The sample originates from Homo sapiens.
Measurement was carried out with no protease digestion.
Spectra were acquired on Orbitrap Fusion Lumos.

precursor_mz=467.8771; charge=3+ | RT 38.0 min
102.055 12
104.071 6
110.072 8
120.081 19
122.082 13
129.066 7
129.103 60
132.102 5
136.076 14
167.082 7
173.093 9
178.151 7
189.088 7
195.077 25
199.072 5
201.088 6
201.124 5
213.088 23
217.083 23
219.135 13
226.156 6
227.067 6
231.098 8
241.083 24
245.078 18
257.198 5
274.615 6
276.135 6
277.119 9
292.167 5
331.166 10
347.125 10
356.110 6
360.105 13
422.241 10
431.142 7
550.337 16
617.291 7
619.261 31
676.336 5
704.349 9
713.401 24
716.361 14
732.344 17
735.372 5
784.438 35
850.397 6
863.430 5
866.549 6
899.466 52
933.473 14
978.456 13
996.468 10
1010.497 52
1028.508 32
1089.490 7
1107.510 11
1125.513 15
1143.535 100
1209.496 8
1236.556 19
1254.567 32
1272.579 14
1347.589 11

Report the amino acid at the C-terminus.
F, that is, phenylalanine.

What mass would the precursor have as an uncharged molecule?
A neutral mass of 1400.609 Da follows from (m/z − 1.00728) × 3.

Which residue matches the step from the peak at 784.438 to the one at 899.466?
Observed 115.028, residue mass 115.027, matched to aspartate (D).

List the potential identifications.
EEDEDAYKKQF [high]

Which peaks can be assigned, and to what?
1143.535: y(9) | 899.466: y(7) | 1010.497: y(8)-H2O | 784.438: y(6) | 1028.508: y(8) | 1254.567: y(10)-H2O | 241.083: b(2)-H2O | 713.401: y(5) | 217.083: internal ED-CO | 120.081: imm F | 245.078: internal ED | 550.337: y(4) | 136.076: imm Y | 1272.579: y(10) | 360.105: internal DED | 102.055: a(1) | 422.241: y(3) | 277.119: y(2)-NH3 | 231.098: a(2) | 431.142: internal DEDA | 227.067: internal ED-H2O | 276.135: y(2)-H2O | 356.110: b(3)-H2O | 292.167: internal YK | 257.198: internal KK

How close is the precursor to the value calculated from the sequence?
The deviation from the calculated m/z of 467.8771 is -0.1 ppm.

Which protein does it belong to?
Large ribosomal subunit protein uL18 (RPL5, P46777), residues 213 to 223.

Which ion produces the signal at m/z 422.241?
That peak, m/z 422.241, is y(3): the last 3 residues (KQF), charge 1+.

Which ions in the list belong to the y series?
y3, y4, y5, y6, y7, y8, y9 and y10.